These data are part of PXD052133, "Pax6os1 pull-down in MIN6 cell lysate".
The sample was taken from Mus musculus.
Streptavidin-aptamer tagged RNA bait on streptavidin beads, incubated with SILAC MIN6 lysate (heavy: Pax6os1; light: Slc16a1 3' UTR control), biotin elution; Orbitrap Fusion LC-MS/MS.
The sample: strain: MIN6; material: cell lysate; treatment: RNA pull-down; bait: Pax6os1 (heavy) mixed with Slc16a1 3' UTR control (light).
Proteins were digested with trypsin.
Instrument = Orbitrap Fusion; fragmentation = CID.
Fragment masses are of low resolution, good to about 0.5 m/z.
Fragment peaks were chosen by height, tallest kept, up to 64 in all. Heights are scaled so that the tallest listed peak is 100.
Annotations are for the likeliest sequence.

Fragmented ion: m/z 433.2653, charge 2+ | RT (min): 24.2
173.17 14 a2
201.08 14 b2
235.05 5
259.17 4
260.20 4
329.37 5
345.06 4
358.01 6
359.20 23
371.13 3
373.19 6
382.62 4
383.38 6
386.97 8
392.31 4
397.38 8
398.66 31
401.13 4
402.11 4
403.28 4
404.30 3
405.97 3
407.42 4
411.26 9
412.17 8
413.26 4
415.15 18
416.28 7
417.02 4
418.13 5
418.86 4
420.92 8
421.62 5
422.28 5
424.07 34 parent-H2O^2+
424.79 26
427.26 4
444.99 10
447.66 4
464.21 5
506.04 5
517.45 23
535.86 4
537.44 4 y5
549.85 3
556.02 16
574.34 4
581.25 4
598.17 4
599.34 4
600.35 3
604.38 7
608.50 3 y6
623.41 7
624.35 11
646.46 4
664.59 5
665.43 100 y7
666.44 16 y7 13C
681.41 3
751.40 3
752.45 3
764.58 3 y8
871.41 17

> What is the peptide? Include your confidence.
TVGATALPK(+8.01)
ID confidence: highly likely, 95%
Competing matches: none found

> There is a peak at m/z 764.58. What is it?
Assignment for m/z 764.58: y8, i.e. the last 8 residues (VGATALPK), charge 1+.

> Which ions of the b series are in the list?
b2.